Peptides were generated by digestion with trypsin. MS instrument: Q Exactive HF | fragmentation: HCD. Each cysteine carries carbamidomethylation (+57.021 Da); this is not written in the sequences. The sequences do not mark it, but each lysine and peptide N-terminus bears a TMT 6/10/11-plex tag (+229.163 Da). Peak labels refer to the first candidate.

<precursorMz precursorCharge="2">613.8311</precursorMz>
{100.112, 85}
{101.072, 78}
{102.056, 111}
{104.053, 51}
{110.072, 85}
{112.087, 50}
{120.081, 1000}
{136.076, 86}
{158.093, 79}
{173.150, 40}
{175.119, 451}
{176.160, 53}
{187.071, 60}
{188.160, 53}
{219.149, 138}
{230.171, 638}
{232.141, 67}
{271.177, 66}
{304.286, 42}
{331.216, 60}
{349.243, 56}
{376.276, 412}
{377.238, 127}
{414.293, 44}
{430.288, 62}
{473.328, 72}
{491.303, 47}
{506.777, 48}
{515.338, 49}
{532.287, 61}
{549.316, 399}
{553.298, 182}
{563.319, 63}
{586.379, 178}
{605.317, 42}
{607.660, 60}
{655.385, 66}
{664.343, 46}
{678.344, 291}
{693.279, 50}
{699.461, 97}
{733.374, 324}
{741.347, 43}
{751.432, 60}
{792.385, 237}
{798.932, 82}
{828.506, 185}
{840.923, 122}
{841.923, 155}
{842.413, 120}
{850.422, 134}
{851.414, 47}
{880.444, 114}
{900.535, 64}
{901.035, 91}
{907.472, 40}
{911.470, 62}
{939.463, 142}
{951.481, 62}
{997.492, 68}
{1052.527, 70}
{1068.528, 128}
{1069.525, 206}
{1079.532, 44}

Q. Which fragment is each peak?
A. 112.087 -> R-NH3 immonium; 120.081 -> F immonium; 158.093 -> y1-NH3; 175.119 -> y1; 230.171 -> tag ion; 271.177 -> y2-NH3; 349.243 -> a1; 377.238 -> b1; 532.287 -> y4-NH3; 549.316 -> y4; 563.319 -> b2; 605.317 -> prec-NH3++; 664.343 -> y5; 678.344 -> b3; 792.385 -> b4; 850.422 -> y6; 939.463 -> b5

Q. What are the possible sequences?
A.
- FWN[Deamidated]NFLR (prob. 99%)